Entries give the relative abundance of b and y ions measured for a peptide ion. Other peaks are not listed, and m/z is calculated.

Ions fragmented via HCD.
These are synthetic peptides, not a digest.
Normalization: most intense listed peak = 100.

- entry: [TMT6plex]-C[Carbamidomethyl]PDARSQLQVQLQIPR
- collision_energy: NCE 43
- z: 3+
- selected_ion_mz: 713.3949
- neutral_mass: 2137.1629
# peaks
175.1190 (58) [y1] 272.1717 (81) [y2] 385.2558 (15) [y3] 390.2009 (88) [b1] 415.2130 (7) [b5 2+]
458.7290 (5) [b6 2+] 487.2536 (5) [b2] 513.3143 (17) [y4] 522.7584 (17) [b7 2+] 579.3004 (22) [b8 2+]
602.2806 (100) [b3] 626.3984 (19) [y5] 643.3297 (62) [b9 2+] 673.3177 (16) [b4] 692.8639 (25) [b10 2+]
754.4570 (28) [y6] 756.8931 (60) [b11 2+] 768.9521 (73) [y13 2+] 813.4352 (16) [b12 2+] 829.4188 (3) [b5]
853.5254 (26) [y7] 874.9919 (7) [y15 2+] 877.4645 (7) [b13 2+] 981.5840 (23) [y8] 1094.6681 (12) [y9]
1222.7267 (5) [y10] 1309.7587 (9) [y11]

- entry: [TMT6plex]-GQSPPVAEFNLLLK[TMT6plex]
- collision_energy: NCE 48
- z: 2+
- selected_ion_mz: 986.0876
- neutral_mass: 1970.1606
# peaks
287.1917 (81) [b1] 376.2757 (71) [y1] 415.2502 (100) [b2] 489.3598 (33) [y2] 502.2823 (83) [b3]
599.3350 (8) [b4] 602.4438 (15) [y3] 696.3878 (2) [b5] 715.5280 (4) [y4] 795.4562 (17) [b6]
829.5709 (2) [y5] 866.4933 (9) [b7] 976.6393 (1) [y6] 995.5359 (12) [b8] 1256.6472 (2) [b10]

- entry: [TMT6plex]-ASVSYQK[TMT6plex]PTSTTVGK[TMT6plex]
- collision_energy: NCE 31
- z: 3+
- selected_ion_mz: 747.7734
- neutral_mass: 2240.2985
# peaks
301.2073 (15) [b1] 388.2393 (10) [b2] 433.2972 (25) [y2] 487.3078 (10) [b3] 532.3656 (10) [y3]
574.3398 (10) [b4] 611.8635 (100) [b7 2+] 633.4133 (10) [y4] 688.9293 (20) [y9 2+] 710.9136 (15) [b9 2+]
734.4610 (10) [y5] 752.9586 (10) [y10 2+] 754.4297 (15) [b10 2+] 804.9535 (10) [b11 2+] 821.4930 (15) [y6]
834.4902 (10) [y11 2+] 855.4774 (15) [b12 2+] 865.4617 (10) [b6] 878.0063 (30) [y12 2+] 905.0115 (20) [b13 2+]
922.5406 (5) [y7] 927.5405 (10) [y13 2+] 933.5223 (5) [b14 2+] 971.0565 (30) [y14 2+] 1019.5934 (60) [y8]

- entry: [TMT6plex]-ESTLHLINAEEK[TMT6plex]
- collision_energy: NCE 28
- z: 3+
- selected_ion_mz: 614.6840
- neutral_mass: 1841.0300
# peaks
359.2128 (1) [b1] 376.2757 (10) [y1] 399.2214 (100) [b5 2+] 410.2241 (1) [y5 2+] 455.7634 (82) [b6 2+]
505.3183 (15) [y2] 512.3054 (29) [b7 2+] 523.3082 (1) [y7 2+] 547.2925 (3) [b3] 569.3269 (28) [b8 2+]
591.8376 (4) [y8 2+] 604.8455 (23) [b9 2+] 634.3609 (23) [y3] 660.3766 (26) [b4] 669.3668 (13) [b10 2+]
705.3980 (18) [y4] 733.8881 (4) [b11 2+] 797.4355 (10) [b5] 819.4410 (46) [y5] 910.5195 (3) [b6]
932.5250 (20) [y6] 1045.6091 (4) [y7]

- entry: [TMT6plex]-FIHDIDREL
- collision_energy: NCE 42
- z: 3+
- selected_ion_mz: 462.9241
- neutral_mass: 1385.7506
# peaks
132.1019 (2) [y1] 314.1944 (7) [b3 2+] 371.7079 (13) [b4 2+] 377.2386 (100) [b1] 417.2456 (17) [y3]
449.2249 (2) [y7 2+] 485.7634 (1) [b6 2+] 490.3227 (54) [b2] 532.2725 (18) [y4] 627.3816 (1) [b3]
645.3566 (14) [y5] 742.4086 (2) [b4] 760.3835 (13) [y6] 897.4424 (2) [y7]

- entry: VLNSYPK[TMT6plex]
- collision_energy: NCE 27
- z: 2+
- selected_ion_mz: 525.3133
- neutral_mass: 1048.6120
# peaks
213.1598 (7) [b2] 327.2027 (6) [b3] 376.2757 (7) [y1] 414.2347 (6) [b4] 473.3285 (100) [y2]
577.2980 (5) [b5] 636.3918 (11) [y3] 723.4238 (8) [y4] 837.4668 (9) [y5]

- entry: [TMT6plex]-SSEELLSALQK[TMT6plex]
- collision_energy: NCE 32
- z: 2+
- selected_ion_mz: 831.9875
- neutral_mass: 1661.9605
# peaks
317.2022 (37) [b1] 376.2757 (84) [y1] 404.2343 (19) [b2] 504.3343 (67) [y2] 533.2769 (52) [b3]
617.4184 (56) [y3] 662.3195 (100) [b4] 688.4555 (47) [y4] 775.4035 (53) [b5] 775.4875 (63) [y5]
888.4876 (73) [b6] 975.5196 (54) [b7] 1001.6556 (39) [y7] 1046.5568 (41) [b8] 1130.6982 (24) [y8]
1159.6407 (44) [b9] 1259.7408 (13) [y9] 1287.6993 (24) [b10] 1346.7728 (19) [y10]

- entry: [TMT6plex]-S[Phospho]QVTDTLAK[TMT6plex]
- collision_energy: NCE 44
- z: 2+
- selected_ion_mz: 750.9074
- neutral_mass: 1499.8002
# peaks
376.2757 (100) [y1] 397.1686 (19) [b1] 447.3128 (76) [y2] 525.2272 (3) [b2] 560.3969 (29) [y3]
624.2955 (4) [b3] 661.4446 (55) [y4] 776.4716 (16) [y5] 840.3702 (2) [b5] 877.5192 (20) [y6]
976.5876 (7) [y7] 1104.6462 (3) [y8]

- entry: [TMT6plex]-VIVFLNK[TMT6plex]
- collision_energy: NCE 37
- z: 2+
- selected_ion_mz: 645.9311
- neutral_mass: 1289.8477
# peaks
329.2386 (100) [b1] 376.2757 (29) [y1] 442.3227 (74) [b2] 490.3187 (42) [y2] 541.3911 (59) [b3]
603.4027 (36) [y3] 688.4595 (39) [b4] 750.4711 (56) [y4] 801.5436 (20) [b5] 849.5396 (46) [y5]
915.5865 (7) [b6] 962.6236 (45) [y6]

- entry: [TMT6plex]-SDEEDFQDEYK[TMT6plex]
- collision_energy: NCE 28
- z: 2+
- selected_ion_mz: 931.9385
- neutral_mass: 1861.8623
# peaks
317.2022 (13) [b1] 376.2757 (37) [y1] 432.2292 (52) [b2] 539.3391 (39) [y2] 561.2718 (24) [b3]
668.3817 (90) [y3] 690.3144 (24) [b4] 783.4086 (18) [y4] 805.3413 (100) [b5] 911.4672 (14) [y5]
952.4097 (13) [b6] 1058.5356 (70) [y6] 1080.4683 (11) [b7] 1173.5625 (19) [y7] 1195.4952 (64) [b8]
1302.6051 (11) [y8] 1324.5378 (22) [b9] 1431.6477 (21) [y9] 1487.6012 (8) [b10]

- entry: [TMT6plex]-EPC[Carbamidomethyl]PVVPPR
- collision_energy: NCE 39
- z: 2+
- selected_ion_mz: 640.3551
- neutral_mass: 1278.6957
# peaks
175.1190 (19) [y1] 272.1717 (6) [y2] 332.7107 (2) [y6 2+] 359.2128 (100) [b1] 369.2245 (50) [y3]
412.7260 (2) [y7 2+] 456.2656 (4) [b2] 461.2524 (3) [y8 2+] 468.2929 (9) [y4] 567.3613 (2) [y5]
616.2962 (32) [b3] 664.4141 (30) [y6] 713.3490 (2) [b4] 812.4174 (34) [b5] 824.4447 (5) [y7]
911.4858 (29) [b6] 921.4975 (90) [y8]